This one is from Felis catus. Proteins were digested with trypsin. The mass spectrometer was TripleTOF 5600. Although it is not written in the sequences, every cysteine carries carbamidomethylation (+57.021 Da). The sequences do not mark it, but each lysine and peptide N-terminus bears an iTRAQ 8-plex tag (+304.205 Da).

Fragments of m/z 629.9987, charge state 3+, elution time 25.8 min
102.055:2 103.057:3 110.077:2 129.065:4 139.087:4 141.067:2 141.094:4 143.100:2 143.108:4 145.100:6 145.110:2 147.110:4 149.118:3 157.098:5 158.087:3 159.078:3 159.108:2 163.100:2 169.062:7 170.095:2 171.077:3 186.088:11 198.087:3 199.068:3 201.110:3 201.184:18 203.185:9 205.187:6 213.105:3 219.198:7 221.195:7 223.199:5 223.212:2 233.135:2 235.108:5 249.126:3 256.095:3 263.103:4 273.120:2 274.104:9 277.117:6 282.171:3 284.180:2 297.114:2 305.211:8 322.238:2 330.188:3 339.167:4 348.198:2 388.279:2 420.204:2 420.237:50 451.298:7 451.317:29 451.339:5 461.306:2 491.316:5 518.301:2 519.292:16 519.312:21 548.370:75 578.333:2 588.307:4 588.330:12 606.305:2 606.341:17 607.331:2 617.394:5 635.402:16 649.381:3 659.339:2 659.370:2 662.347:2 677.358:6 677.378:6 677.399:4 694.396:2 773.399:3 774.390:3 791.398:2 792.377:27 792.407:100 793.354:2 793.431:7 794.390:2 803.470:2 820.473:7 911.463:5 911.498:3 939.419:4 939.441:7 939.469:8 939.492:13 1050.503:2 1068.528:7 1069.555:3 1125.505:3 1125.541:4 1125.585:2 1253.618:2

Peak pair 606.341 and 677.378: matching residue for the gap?
gap=71.037; residue=alanine (A); residue mass=71.037

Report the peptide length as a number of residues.
12 residues in total.

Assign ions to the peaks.
- y1 +K, 451.317
- y2 +P, 548.370
- y3 +S, 635.402
- y5 +GQ, 820.473
- y8^2 +DFE, 606.305
- b1 +D, 420.237
- b2 +V, 519.312
- b3 +S, 606.341
- b4 +A, 677.378
- b5 +D, 792.407
- b6 +F, 939.469
- b7 +E, 1068.528
- b8 +G, 1125.541
- b9 +Q, 1253.618
- y3-H2O, 617.394
- y5-NH3, 803.470
- b3-H2O, 588.330
- b4-H2O, 659.370
- b5-H2O, 774.390
- b7-H2O, 1050.503
- a2, 491.316
- a4, 649.381
- SA-H2O internal, 141.067
- SA internal, 159.078
- GQ internal, 186.088
- DF-CO internal, 235.108
- FE-CO internal, 249.126
- SAD-H2O internal, 256.095
- DF internal, 263.103
- GQS internal, 273.120
- SAD internal, 274.104
- FE internal, 277.117
- immonium E, 102.055
- intact tag, 305.211

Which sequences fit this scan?
DVSADFEGQSPK [99%]